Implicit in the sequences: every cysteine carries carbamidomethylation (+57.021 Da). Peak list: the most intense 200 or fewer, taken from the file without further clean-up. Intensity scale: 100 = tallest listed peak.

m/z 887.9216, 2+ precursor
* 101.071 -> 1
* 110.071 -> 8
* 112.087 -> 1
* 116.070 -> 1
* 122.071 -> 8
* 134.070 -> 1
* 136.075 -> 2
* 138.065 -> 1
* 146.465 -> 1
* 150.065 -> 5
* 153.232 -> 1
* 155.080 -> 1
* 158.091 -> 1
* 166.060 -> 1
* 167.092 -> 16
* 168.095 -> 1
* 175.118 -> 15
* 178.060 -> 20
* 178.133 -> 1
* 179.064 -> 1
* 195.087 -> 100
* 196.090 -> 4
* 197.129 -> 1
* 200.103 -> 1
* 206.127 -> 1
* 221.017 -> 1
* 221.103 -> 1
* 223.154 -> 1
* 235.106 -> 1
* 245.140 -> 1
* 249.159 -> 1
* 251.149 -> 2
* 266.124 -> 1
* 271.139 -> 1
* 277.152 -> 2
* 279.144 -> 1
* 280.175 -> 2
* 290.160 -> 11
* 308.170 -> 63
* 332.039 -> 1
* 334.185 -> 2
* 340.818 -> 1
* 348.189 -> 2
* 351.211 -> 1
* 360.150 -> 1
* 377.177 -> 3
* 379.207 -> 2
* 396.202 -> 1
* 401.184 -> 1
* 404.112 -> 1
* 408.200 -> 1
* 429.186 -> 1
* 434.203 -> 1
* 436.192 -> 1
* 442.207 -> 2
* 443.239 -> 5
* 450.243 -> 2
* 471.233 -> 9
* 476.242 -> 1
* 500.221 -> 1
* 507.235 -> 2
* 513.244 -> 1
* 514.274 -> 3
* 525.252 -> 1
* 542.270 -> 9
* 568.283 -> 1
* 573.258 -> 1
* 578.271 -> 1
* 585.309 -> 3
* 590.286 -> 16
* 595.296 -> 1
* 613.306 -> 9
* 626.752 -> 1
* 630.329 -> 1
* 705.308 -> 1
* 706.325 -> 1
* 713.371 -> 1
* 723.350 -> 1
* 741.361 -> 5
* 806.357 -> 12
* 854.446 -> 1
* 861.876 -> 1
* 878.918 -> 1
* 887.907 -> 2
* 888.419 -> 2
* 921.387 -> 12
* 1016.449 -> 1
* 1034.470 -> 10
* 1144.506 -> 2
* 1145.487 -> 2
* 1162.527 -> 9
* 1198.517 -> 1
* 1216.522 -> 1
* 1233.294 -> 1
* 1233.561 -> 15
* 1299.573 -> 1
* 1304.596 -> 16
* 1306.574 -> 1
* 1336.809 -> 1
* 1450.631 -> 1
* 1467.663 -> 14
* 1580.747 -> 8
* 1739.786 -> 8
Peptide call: GHLYAAQIDTDNVSDR
Posterior probability: 99%
Monoisotopic mass: 1773.8282 Da
Matched intensity: 82%
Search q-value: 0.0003
Observed mass: 1773.829 Da
Order not fixed by the main ion series: G1-H2, S14-D15
Assigned peaks: {"175.118": "y1", "377.177": "y3", "476.242": "y4", "590.286": "y5", "705.308": "y6", "806.357": "y7", "921.387": "y8", "1034.470": "y9", "1162.527": "y10", "1233.561": "y11", "1304.596": "y12", "1467.663": "y13", "1580.747": "y14", "195.087": "b2", "308.170": "b3", "471.233": "b4", "542.270": "b5", "613.306": "b6", "741.361": "b7", "854.446": "b8", "158.091": "y1-NH3", "360.150": "y3-NH3", "573.258": "y5-NH3", "1450.631": "y13-NH3", "290.160": "b3-H2O", "595.296": "b6-H2O", "723.350": "b7-H2O", "167.092": "a2", "280.175": "a3", "443.239": "a4", "514.274": "a5", "585.309": "a6", "713.371": "a7", "878.918": "p-H2O++", "200.103": "internal AQ", "223.154": "internal HL-CO", "235.106": "internal YA", "249.159": "internal LY-CO", "251.149": "internal HL", "271.139": "internal AAQ", "277.152": "internal LY", "348.189": "internal LYA", "434.203": "internal YAAQ", "101.071": "Q immonium", "110.071": "H immonium", "112.087": "R-NH3 immonium", "136.075": "Y immonium", "168.095": "a2 isotope", "196.090": "b2 isotope"}

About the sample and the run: The peptides result from digestion with trypsin. The spectra were recorded on Q Exactive. Peaks come from MaxQuant's processed lists, in which most multiply charged fragments are given as 1+.